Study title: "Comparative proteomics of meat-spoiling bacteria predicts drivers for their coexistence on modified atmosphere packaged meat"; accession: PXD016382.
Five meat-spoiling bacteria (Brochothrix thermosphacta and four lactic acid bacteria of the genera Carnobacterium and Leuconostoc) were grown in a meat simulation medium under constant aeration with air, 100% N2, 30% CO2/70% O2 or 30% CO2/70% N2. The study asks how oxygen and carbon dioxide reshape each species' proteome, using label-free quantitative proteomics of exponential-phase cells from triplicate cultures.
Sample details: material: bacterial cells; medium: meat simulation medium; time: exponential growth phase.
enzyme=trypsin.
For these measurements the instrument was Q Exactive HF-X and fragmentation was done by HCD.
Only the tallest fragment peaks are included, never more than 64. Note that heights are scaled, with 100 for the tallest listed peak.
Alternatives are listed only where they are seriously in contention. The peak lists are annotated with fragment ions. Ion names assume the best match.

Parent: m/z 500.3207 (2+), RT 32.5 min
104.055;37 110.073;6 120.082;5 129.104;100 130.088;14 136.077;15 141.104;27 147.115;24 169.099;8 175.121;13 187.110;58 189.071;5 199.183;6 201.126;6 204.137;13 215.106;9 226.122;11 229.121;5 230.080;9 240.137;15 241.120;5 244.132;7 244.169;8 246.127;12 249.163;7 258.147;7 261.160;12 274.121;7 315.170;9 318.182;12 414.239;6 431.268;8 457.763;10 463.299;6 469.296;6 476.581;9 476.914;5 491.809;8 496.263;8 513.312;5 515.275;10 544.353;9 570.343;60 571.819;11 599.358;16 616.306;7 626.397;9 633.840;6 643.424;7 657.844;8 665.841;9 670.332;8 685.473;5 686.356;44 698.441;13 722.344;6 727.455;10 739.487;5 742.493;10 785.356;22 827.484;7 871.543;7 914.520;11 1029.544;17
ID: no reliable match